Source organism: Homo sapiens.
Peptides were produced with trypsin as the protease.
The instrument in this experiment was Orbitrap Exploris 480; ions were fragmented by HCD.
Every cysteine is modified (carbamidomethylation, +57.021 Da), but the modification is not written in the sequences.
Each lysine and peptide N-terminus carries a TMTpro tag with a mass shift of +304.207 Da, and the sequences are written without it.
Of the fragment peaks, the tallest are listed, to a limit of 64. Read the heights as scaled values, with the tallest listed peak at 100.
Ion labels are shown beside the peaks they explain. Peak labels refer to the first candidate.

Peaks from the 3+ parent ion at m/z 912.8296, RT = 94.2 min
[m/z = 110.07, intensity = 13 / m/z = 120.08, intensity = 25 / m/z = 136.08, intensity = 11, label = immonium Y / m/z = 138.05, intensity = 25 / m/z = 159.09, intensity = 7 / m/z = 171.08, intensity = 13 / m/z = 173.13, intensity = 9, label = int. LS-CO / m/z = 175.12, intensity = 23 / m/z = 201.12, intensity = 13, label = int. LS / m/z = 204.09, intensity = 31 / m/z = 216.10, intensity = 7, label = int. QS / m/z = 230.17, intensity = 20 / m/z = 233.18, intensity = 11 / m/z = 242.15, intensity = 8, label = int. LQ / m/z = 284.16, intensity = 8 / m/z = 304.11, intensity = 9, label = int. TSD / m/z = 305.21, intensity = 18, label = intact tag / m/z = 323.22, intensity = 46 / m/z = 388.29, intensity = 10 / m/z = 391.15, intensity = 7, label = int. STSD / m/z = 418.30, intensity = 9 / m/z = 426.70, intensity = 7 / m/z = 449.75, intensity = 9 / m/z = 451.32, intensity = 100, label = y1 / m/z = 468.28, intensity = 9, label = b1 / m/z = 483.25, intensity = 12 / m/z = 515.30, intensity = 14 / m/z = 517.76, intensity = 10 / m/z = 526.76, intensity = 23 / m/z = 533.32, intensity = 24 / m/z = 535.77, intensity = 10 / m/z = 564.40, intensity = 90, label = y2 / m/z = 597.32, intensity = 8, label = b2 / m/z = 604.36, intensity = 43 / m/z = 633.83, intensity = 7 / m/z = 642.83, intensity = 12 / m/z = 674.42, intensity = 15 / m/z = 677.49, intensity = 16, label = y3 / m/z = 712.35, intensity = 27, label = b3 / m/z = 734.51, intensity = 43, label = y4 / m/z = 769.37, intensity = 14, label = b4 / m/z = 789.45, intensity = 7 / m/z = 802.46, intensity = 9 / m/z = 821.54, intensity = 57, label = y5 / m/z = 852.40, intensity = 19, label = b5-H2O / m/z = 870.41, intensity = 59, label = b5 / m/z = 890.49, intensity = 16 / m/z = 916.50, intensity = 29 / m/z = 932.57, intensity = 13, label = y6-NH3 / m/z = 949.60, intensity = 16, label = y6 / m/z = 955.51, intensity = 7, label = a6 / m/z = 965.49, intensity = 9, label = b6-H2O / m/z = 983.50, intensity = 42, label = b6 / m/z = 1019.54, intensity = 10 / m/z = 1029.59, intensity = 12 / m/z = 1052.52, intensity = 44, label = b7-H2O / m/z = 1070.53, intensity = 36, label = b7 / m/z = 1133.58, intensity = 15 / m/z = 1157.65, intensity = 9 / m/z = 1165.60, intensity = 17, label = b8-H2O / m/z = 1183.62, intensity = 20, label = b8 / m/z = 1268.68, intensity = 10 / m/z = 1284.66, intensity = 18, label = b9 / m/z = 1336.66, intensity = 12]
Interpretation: YEDGTLSLTSTSDLQSGIIK, very high, 99%
Modified residues: only the fixed ones | Elemental formula: C107[13C]14H200N24[15N]4O42 | Backbone bonds with an ion: 15 of 19 | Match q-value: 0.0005 | From protein: Apolipoprotein B-100 (APOB, P04114) | Order not fixed by the main ion series: S10-L14